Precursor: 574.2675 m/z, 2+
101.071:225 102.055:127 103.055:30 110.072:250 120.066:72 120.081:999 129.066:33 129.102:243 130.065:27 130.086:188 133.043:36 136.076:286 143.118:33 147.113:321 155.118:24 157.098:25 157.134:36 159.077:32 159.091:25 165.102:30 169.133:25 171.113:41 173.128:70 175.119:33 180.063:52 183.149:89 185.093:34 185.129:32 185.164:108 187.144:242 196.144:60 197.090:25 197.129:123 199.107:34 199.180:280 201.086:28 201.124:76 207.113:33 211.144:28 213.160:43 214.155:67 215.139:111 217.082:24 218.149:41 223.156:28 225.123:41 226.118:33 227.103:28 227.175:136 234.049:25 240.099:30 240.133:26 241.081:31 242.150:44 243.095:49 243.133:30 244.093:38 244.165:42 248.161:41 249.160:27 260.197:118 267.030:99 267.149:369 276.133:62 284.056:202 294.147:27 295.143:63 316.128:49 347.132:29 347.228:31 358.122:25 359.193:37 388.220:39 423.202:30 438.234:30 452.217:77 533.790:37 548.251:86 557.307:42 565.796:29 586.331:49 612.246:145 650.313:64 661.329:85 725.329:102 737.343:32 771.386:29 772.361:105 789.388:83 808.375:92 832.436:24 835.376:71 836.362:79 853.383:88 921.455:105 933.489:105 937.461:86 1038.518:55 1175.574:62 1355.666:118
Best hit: FFQLC[Carbamidomethyl]GM[Oxidation]TK (99%)
Formula: C51H78N12O14S2
Theoretical neutral mass: 1146.5202 Da
Precursor mass error: +0.2 ppm
Intensity explained: 40%
Bond coverage: 6 of 8
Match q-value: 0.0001
Protein match: Parvalbumin (pvalb8, Q5U3P2)
Precursor neutral mass: 1146.520 Da
Residues the ladder does not order: G6-M7
Identified fragments:
147.113,y1
248.161,y2
452.217,y4
612.246,y5
725.329,y6
853.383,y7
295.143,b2
423.202,b3
129.102,y1-H2O
130.086,y1-NH3
388.220,y4-CH4SO
548.251,y5-CH4SO
661.329,y6-CH4SO
789.388,y7-CH4SO
835.376,y7-H2O
836.362,y7-NH3
267.149,a2
101.071,imm(Q)
120.081,imm(F)
133.043,imm(C(cam))

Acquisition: Sample: Danio rerio. Conditions of this sample: material: larval heads. For digestion, trypsin was used. Mass spectrometer used: Q Exactive. Processing: isotope clusters collapsed and converted to charge 1; other peaks left as measured.